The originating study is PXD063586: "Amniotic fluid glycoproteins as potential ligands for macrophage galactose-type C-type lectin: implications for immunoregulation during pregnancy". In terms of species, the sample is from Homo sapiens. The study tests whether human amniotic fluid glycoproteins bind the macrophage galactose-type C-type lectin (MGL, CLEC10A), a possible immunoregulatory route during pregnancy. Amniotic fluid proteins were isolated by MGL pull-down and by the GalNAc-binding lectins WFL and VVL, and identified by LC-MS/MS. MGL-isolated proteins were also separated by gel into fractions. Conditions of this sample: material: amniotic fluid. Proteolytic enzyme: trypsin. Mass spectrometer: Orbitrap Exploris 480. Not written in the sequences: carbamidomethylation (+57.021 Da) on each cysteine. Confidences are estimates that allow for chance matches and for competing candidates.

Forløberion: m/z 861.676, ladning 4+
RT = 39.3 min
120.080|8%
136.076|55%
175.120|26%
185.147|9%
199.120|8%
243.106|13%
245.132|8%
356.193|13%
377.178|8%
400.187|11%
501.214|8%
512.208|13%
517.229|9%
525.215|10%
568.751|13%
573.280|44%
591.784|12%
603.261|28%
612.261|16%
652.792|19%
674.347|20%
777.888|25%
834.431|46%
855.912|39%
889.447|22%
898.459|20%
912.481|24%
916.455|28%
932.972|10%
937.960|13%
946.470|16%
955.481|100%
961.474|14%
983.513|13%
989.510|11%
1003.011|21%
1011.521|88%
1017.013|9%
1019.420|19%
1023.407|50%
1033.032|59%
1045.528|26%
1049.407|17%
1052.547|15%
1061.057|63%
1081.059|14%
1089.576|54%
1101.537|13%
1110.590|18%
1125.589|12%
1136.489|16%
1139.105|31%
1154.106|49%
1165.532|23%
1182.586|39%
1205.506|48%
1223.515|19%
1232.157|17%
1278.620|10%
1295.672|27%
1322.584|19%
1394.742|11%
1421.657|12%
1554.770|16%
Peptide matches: {"RMPCAEDYLSVVLNQLCVLHEK(+114.03)TPVSDR": 0.85}
Explained intensity: 52%
Precursor neutral mass: 3442.675 Da
Residues whose order the peaks leave open: R1-Y8, E21-K22, T23-V25, S26-D27
What each peak is: 175.120 = y1 | 377.178 = y3 | 674.347 = y6 | 1045.528 = y8 | 1182.586 = y9 | 591.784 = y9++ | 1295.672 = y10 | 1394.742 = y11 | 1554.770 = y12 | 777.888 = y12++ | 834.431 = y13++ | 898.459 = y14++ | 955.481 = y15++ | 1023.407 = b8 | 512.208 = b8++ | 1136.489 = b9 | 568.751 = b9++ | 1223.515 = b10 | 612.261 = b10++ | 1322.584 = b11 | 1421.657 = b12 | 1165.532 = y9-NH3 | 1278.620 = y10-NH3 | 889.447 = y14-H2O++ | 946.470 = y15-H2O++ | 1003.011 = y16-H2O++ | 1052.547 = y17-H2O++ | 1205.506 = b10-H2O | 603.261 = b10-H2O++ | 652.792 = b11-H2O++ | 356.193 = internal-LNQ | 136.076 = immonium Y